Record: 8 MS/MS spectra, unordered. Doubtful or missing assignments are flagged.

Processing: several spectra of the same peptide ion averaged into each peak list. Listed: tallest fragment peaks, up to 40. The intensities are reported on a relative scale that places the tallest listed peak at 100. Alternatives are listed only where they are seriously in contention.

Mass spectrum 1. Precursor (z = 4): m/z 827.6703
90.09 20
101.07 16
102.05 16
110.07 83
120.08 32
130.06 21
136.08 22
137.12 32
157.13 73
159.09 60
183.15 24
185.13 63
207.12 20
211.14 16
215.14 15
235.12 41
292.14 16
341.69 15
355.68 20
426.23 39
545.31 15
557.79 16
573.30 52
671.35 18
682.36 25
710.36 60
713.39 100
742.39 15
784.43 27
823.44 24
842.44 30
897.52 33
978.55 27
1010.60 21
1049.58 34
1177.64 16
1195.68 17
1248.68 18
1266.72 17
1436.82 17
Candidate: not identified

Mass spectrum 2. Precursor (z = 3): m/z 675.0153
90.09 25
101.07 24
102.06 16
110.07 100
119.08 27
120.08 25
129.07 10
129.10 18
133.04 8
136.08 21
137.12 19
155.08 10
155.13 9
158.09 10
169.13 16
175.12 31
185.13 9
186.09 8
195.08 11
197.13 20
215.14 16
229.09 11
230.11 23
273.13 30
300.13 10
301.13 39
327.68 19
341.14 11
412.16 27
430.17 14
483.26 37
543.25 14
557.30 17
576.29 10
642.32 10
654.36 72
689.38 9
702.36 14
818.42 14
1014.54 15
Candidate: TQVNNAVSVDEK(+8)DIEAFK(+8)
Reliability: tentative, 60%
Also possible: -
Interpreted peaks:
90.09 25 ?
101.07 24 imm(Q)
102.06 16 imm(E)
110.07 100 ?
119.08 27 ?
120.08 25 imm(F)
129.07 10 ?
129.10 18 ?
133.04 8 ?
136.08 21 ?
137.12 19 y1-H2O
155.08 10 ?
155.13 9 y1
158.09 10 ?
169.13 16 ?
175.12 31 ?
185.13 9 ?
186.09 8 ?
195.08 11 ?
197.13 20 ?
215.14 16 ?
229.09 11 ?
230.11 23 b2
273.13 30 ?
300.13 10 ?
301.13 39 ?
327.68 19 ?
341.14 11 ?
412.16 27 ?
430.17 14 ?
483.26 37 ?
543.25 14 ?
557.30 17 ?
576.29 10 ?
642.32 10 ?
654.36 72 ?
689.38 9 y12-H2O++
702.36 14 ?
818.42 14 ?
1014.54 15 ?

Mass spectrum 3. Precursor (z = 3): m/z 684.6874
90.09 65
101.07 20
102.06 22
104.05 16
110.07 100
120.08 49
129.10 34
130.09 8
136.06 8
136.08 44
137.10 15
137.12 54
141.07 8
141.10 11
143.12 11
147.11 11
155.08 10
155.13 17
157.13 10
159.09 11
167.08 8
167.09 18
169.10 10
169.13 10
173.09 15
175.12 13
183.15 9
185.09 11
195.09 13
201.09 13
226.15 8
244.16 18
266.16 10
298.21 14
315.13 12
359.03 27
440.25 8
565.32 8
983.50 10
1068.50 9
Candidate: AGK(+8)EEAHGAPLGEEEVALAR(+10)
Reliability: tentative, 60%
Also possible: QQQSVVNYEQKIQNAFK - doubtful, 5%
Another sequence also explains some of the peaks.
Interpreted peaks, taking the likeliest candidate:
90.09 65 ?
101.07 20 a2
102.06 22 imm(E)
104.05 16 ?
110.07 100 imm(H)
120.08 49 ?
129.10 34 ?
130.09 8 ?
136.06 8 ?
136.08 44 ?
137.10 15 ?
137.12 54 ?
141.07 8 ?
141.10 11 ?
143.12 11 ?
147.11 11 ?
155.08 10 ?
155.13 17 ?
157.13 10 ?
159.09 11 ?
167.08 8 ?
167.09 18 ?
169.10 10 ?
169.13 10 ?
173.09 15 ?
175.12 13 ?
183.15 9 ?
185.09 11 ?
195.09 13 ?
201.09 13 ?
226.15 8 ?
244.16 18 ?
266.16 10 ?
298.21 14 ?
315.13 12 ?
359.03 27 ?
440.25 8 ?
565.32 8 ?
983.50 10 y9
1068.50 9 ?

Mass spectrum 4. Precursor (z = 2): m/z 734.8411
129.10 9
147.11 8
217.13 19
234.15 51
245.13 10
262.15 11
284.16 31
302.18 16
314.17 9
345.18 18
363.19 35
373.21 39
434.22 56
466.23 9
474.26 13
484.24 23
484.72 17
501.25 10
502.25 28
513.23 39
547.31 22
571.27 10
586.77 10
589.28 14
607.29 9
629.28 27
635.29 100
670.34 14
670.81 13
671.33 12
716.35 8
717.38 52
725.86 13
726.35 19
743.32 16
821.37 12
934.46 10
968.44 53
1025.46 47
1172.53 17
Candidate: AGAPFGPGANP(diox)MHGR
Reliability: confident, 99%
Also possible: -
Interpreted peaks:
129.10 9 ?
147.11 8 ?
217.13 19 int PF-CO
234.15 51 ?
245.13 10 int PF
262.15 11 ?
284.16 31 ?
302.18 16 ?
314.17 9 ?
345.18 18 ?
363.19 35 ?
373.21 39 ?
434.22 56 ?
466.23 9 ?
474.26 13 ?
484.24 23 ?
484.72 17 y9++
501.25 10 b6
502.25 28 ?
513.23 39 y10++
547.31 22 ?
571.27 10 ?
586.77 10 y11++
589.28 14 ?
607.29 9 ?
629.28 27 y5
635.29 100 y12++
670.34 14 ?
670.81 13 y13++
671.33 12 ?
716.35 8 ?
717.38 52 ?
725.86 13 ?
726.35 19 b9
743.32 16 y6
821.37 12 ?
934.46 10 ?
968.44 53 y9
1025.46 47 y10
1172.53 17 y11

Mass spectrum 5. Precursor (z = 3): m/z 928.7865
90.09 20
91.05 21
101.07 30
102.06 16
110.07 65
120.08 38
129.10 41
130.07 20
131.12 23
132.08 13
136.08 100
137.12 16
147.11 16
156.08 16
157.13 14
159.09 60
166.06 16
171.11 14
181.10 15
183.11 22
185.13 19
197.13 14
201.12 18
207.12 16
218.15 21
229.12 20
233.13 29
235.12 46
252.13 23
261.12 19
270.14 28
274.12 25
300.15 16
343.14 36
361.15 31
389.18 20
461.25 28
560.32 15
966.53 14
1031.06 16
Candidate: (cam)-ICSIPHPSYH(cam)EEQLAEYIVGWAK
Reliability: doubtful, 35%
Also possible: (cam)-ICSIPH(cam)PSYHEEQLAEYIVGWAK - doubtful, 35%; (cam)-ICSIPHPSYHEE(cam)QLAEYIVGWAK - doubtful, 5%; (cam)-ICSIPHPSYHE(cam)EQLAEYIVGWAK - doubtful, 5%
The peaks do not settle the modification site.
Interpreted peaks, taking the likeliest candidate:
90.09 20 ?
91.05 21 ?
101.07 30 imm(Q)
102.06 16 imm(E)
110.07 65 imm(H)
120.08 38 ?
129.10 41 y1-H2O
130.07 20 ?
131.12 23 ?
132.08 13 ?
136.08 100 imm(Y)
137.12 16 ?
147.11 16 y1
156.08 16 ?
157.13 14 int LA-CO
159.09 60 imm(W)
166.06 16 ?
171.11 14 b1
181.10 15 ?
183.11 22 ?
185.13 19 int LA
197.13 14 ?
201.12 18 y2-NH3
207.12 16 int PH-CO
218.15 21 y2
229.12 20 ?
233.13 29 ?
235.12 46 int PH
252.13 23 ?
261.12 19 ?
270.14 28 ?
274.12 25 b2
300.15 16 ?
343.14 36 b3-H2O
361.15 31 b3
389.18 20 ?
461.25 28 y4
560.32 15 y5
966.53 14 ?
1031.06 16 ?

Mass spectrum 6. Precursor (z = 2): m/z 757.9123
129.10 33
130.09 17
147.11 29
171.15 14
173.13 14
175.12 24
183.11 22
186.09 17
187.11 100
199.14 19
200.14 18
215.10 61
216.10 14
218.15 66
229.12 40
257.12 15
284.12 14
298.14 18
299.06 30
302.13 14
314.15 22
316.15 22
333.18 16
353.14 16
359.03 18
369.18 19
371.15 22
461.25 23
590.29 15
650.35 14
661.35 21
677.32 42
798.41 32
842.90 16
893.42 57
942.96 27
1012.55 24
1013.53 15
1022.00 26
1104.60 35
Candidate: VVLASN(deam)GSQVTVSPR
Reliability: tentative, 45%
Also possible: VVLASNGSQ(deam)VTVSPR - doubtful, 5%; VVLASNGSQVTVSPR(cit) - doubtful, 5%
The peaks do not settle the modification site.
Interpreted peaks, taking the likeliest candidate:
129.10 33 ?
130.09 17 ?
147.11 29 ?
171.15 14 a2
173.13 14 ?
175.12 24 y1
183.11 22 ?
186.09 17 ?
187.11 100 ?
199.14 19 b2
200.14 18 ?
215.10 61 ?
216.10 14 ?
218.15 66 ?
229.12 40 ?
257.12 15 ?
284.12 14 ?
298.14 18 ?
299.06 30 ?
302.13 14 ?
314.15 22 ?
316.15 22 ?
333.18 16 ?
353.14 16 ?
359.03 18 ?
369.18 19 ?
371.15 22 ?
461.25 23 ?
590.29 15 ?
650.35 14 y13-NH3++
661.35 21 ?
677.32 42 ?
798.41 32 ?
842.90 16 ?
893.42 57 ?
942.96 27 ?
1012.55 24 ?
1013.53 15 ?
1022.00 26 ?
1104.60 35 ?

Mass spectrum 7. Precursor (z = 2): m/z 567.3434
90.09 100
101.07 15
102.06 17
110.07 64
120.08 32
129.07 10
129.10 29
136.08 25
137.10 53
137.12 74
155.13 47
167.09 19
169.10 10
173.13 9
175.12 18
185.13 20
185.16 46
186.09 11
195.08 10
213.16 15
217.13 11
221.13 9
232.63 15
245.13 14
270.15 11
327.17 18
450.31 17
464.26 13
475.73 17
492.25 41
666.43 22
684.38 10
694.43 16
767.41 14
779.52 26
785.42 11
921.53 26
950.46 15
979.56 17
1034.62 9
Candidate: VIAR(+10)PFIGDK(+8)
Reliability: confident, 99%
Also possible: -
Interpreted peaks:
90.09 100 ?
101.07 15 ?
102.06 17 ?
110.07 64 ?
120.08 32 imm(F)
129.07 10 ?
129.10 29 ?
136.08 25 ?
137.10 53 ?
137.12 74 y1-H2O
155.13 47 y1
167.09 19 ?
169.10 10 ?
173.13 9 ?
175.12 18 ?
185.13 20 ?
185.16 46 a2
186.09 11 ?
195.08 10 ?
213.16 15 b2
217.13 11 ?
221.13 9 ?
232.63 15 ?
245.13 14 ?
270.15 11 y2
327.17 18 y3
450.31 17 b4
464.26 13 ?
475.73 17 ?
492.25 41 ?
666.43 22 a6
684.38 10 y6
694.43 16 b6
767.41 14 ?
779.52 26 ?
785.42 11 ?
921.53 26 y8
950.46 15 ?
979.56 17 b9
1034.62 9 y9

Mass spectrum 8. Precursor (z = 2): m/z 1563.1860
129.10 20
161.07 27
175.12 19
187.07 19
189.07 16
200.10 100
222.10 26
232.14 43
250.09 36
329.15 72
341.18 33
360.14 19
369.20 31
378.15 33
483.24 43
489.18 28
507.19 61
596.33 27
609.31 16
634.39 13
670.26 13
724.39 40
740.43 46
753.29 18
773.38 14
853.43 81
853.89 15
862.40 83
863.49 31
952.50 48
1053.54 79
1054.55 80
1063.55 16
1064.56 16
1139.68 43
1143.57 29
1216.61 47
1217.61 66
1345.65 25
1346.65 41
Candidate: AASASRSCQSEEC(cam)DVAQEYTVEQLNHGR
Reliability: fairly confident, 90%
Also possible: -
Interpreted peaks:
129.10 20 ?
161.07 27 ?
175.12 19 y1
187.07 19 ?
189.07 16 ?
200.10 100 ?
222.10 26 ?
232.14 43 y2
250.09 36 ?
329.15 72 int AQE
341.18 33 ?
360.14 19 ?
369.20 31 y3
378.15 33 ?
483.24 43 y4
489.18 28 ?
507.19 61 ?
596.33 27 y5
609.31 16 ?
634.39 13 ?
670.26 13 ?
724.39 40 y6
740.43 46 ?
753.29 18 ?
773.38 14 ?
853.43 81 y7
853.89 15 ?
862.40 83 ?
863.49 31 ?
952.50 48 y8
1053.54 79 y9
1054.55 80 y9 M+1
1063.55 16 ?
1064.56 16 ?
1139.68 43 ?
1143.57 29 ?
1216.61 47 y10
1217.61 66 y10 M+1
1345.65 25 y11
1346.65 41 y11 M+1

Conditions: The analysed material came from Escherichia coli. Peptides were fragmented with HCD.